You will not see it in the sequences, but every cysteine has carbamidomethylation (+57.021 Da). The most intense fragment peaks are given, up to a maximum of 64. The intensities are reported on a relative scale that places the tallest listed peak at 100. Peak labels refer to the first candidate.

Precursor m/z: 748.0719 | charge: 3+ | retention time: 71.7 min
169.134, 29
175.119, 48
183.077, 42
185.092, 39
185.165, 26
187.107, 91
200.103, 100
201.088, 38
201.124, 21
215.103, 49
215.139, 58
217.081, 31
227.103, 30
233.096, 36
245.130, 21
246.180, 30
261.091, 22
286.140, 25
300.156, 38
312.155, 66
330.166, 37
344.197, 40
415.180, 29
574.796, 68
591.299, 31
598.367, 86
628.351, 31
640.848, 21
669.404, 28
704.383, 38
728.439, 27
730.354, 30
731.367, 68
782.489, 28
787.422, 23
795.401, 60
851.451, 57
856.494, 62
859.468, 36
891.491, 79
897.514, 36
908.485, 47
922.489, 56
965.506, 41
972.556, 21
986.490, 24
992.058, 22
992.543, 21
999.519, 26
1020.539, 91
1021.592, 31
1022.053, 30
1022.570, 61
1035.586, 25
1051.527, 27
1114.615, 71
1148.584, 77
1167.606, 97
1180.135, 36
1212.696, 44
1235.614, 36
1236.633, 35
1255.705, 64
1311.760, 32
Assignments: 175.119 is y1+, 598.367 is y5+, 669.404 is y6+, 782.489 is y7+, 897.514 is y8+, 1212.696 is y11+, 1311.760 is y12+, 965.506 is y18++, 1022.053 is y19++, 200.103 is b2+, 183.077 is b2-NH3+
Putative peptide: AQLSDTSDIVTTLDLAPPTKR (90%)
Elemental formula: C96H164N26O35
Monoisotopic mass: 2241.1852 Da
Explained intensity: 19%
Measured neutral mass: 2241.194 Da
Likely co-fragmented peptide: EMSPEAFIETDVK (2+), giving 246.180 is y2+, 261.091 is b2+, 591.299 is y5+, 704.383 is y6+, 851.451 is y7+, 922.489 is y8+, 1051.527 is y9+, 1148.584 is y10+, 1235.614 is y11+

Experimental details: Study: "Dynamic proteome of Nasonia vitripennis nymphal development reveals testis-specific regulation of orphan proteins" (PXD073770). Sample species: Nasonia vitripennis. Cleaved with trypsin. The peptides were measured on Q Exactive HF.